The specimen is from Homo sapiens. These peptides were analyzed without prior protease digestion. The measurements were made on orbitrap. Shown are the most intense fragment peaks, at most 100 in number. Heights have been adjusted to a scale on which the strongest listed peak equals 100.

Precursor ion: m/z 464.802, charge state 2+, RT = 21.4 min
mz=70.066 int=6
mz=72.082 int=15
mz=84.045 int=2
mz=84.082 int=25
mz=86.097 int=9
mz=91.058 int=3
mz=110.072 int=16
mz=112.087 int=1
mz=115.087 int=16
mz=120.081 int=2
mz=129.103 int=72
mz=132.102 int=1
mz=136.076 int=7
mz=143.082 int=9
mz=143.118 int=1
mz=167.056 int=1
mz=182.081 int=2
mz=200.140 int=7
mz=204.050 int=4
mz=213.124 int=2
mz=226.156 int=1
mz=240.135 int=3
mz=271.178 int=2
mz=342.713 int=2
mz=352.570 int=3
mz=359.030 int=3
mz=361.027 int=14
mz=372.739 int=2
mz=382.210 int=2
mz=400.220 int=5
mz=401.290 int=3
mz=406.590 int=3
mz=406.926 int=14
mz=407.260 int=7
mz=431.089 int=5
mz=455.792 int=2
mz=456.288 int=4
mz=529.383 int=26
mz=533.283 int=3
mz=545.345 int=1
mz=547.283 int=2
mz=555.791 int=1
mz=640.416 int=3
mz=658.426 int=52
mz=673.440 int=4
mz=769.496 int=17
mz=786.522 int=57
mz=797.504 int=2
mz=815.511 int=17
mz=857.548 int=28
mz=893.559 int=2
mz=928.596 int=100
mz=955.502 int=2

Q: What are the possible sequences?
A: AAKEKRLL (almost certain, 99%)

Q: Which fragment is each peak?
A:
132.102: y1
401.290: y3
529.383: y4
658.426: y5
786.522: y6
857.548: y7
143.082: b2
271.178: b3
400.220: b4
342.713: b6 2+
797.504: b7
640.416: y5-H2O
769.496: y6-NH3
382.210: b4-H2O
115.087: a2
455.792: p-H2O 2+
456.288: p-NH3 2+
928.596: p
200.140: AK internal
84.045: Imm-E-H2O
84.082: Imm-K-NH3
86.097: Imm-L/I
112.087: Imm-R-NH3

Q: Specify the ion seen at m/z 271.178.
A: The ion at m/z 271.178 is b3, corresponding to the first 3 residues (AAK), charge 1+.

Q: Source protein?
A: U4/U6.U5 tri-snRNP-associated protein 1 (SART1, O43290), residues 173 to 180.